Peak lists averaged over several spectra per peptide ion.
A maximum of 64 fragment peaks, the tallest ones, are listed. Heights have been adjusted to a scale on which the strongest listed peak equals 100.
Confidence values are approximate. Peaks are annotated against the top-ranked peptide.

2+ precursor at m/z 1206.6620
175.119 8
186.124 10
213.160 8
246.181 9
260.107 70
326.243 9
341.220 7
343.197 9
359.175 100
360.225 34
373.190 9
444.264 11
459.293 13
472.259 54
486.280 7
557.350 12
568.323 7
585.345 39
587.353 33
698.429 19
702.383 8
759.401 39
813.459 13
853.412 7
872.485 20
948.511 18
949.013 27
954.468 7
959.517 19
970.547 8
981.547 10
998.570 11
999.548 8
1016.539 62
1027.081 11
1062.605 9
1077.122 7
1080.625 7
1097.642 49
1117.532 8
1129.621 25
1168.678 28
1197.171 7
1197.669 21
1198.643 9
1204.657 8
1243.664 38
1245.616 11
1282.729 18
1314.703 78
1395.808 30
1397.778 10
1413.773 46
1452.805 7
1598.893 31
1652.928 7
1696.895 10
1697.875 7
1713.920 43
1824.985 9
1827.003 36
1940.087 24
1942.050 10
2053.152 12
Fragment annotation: b3 (359.18), y13 (1314.70), b2 (260.11), y10 (1016.54), b4 (472.26), y14 (1413.77), b5 (585.35), y7 (759.40), y12 (1243.66), y3 (360.23), y5 (587.35), y11 (1129.62), p-H2O^2 (1197.67), y8 (872.49), y9 (959.52), b6 (698.43), y4 (459.29), b7 (813.46), a5 (557.35), a4 (444.26), b8-H2O (981.55), y16-H2O (1696.90), y2 (246.18), internal VIL (326.24), y3-NH3 (343.20), b8 (999.55), internal VI (213.16), y6 (702.38), y20^2 (1077.12), internal QVI (341.22), y16-NH3 (1697.88), b5-NH3 (568.32)
Candidates:
1) MQVILLDK(cm)VANLGSLGDQVNVK, probability 0.99
Elemental formula: C105H182N28O34S
Theoretical neutral mass: 2411.3094 Da
Matched intensity: 63%
From protein: Large ribosomal subunit protein bL9 (rplI, P0A7R1)
Stretches of unproven order: M1-Q2, V21-K22

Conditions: The sample analysed here came from Escherichia coli. The data were collected using HCD fragmentation.